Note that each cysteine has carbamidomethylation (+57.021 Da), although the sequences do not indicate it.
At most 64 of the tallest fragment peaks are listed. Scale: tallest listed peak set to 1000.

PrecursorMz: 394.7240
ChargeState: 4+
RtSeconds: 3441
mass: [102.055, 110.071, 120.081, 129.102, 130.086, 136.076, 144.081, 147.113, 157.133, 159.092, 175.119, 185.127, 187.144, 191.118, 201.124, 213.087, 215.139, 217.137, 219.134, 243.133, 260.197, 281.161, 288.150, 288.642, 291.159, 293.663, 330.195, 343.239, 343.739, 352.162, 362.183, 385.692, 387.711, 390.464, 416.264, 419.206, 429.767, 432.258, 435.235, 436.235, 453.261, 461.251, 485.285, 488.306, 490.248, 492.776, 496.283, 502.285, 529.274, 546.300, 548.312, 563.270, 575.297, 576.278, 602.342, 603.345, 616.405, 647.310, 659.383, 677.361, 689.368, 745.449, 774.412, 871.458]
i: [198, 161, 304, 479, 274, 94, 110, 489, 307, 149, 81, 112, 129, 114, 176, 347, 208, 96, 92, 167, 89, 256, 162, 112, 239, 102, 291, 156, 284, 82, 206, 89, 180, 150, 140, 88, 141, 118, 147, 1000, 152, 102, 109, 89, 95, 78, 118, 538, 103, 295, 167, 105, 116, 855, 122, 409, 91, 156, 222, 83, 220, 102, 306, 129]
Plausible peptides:
1. AFRDVELEKEVLK, 0.99
Formula: C71H118N18O22 | Mass error: +0.1 ppm | Cleavages seen: 9 of 12 | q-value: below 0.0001 | Measured neutral mass: 1574.867 Da
Peaks accounted for: 102.055 is immonium E; 120.081 is immonium F; 129.102 is y1-H2O; 130.086 is y1-NH3; 147.113 is y1; 191.118 is a2; 260.197 is y2; 390.464 is p-NH3++++; 419.206 is int. FRD; 429.767 is y7++; 453.261 is y11+++; 485.285 is y8-H2O++; 488.306 is y4; 490.248 is b4; 502.285 is y12+++; 616.405 is y5; 745.449 is y6

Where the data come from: Cleavage enzyme: trypsin. Fragmentation: HCD; instrument: Orbitrap Exploris 480.